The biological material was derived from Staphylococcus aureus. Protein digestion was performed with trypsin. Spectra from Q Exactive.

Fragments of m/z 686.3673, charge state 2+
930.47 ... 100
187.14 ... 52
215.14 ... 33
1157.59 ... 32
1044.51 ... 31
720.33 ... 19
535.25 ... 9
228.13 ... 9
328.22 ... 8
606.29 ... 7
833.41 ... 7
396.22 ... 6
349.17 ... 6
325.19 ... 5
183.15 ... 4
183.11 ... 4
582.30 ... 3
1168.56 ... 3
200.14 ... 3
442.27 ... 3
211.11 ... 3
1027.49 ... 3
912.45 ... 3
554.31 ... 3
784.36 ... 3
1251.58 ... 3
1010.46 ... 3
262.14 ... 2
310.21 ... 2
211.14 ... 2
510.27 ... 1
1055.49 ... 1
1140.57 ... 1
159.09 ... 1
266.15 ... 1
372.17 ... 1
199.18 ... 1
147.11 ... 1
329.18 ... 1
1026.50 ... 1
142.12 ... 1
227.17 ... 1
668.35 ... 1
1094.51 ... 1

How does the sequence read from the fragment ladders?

The precursor m/z of 686.3673 at charge 2+ translates to a neutral mass of 1370.720 Da.

Beginning at water plus a proton (19.018), read the y ions from the C-terminus:
y1 147.11: +128.09 = K
y2 262.14: +115.03 = D
y3 349.17: +87.03 = S
y4 535.25: +186.08 = W
y5 606.29: +71.04 = A
y6 720.33: +114.04 = N
y7 833.41: +113.08 = L/I
y8 930.47: +97.06 = P
y9 1044.51: +114.04 = N
y10 1157.59: +113.08 = L/I
Last y ion to MH+: 214.14 = tentatively L/I + T, order unknown

b series, read from the N-terminus, starting from a proton (1.007):
b2 215.14: +214.13 = tentatively L/I + T, order unknown
b3 328.22: +113.08 = L/I
b4 442.27: +114.05 = N

The steps fix [214.13 Da]LNPLNAWSDK, where a mass stands for residues that they leave open. Leu and Ile weigh the same, so both are written L.

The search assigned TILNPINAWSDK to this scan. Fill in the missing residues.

TI weighs 214.132, for the gap of 214.13.
Whole peptide: calculated 1370.719 Da, measured 1370.720.

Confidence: secure, 99%
Peak labels: 147.11 [y1], 159.09 [W immonium], 183.15 [internal-PI-CO], 187.14 [a2], 199.18 [internal-IL-CO], 200.14 [internal-LN-CO], 211.14 [internal-PI], 215.14 [b2], 227.17 [internal-IL], 228.13 [internal-LN], 262.14 [y2], 310.21 [b3-H2O], 325.19 [internal-LNP], 328.22 [b3], 349.17 [y3], 372.17 [internal-NAW], 396.22 [internal-PINA], 442.27 [b4], 535.25 [y4], 582.30 [internal-PINAW], 606.29 [y5], 720.33 [y6], 833.41 [y7], 912.45 [y8-H2O], 930.47 [y8], 1026.50 [y9-H2O], 1027.49 [y9-NH3], 1044.51 [y9], 1140.57 [y10-NH3], 1157.59 [y10]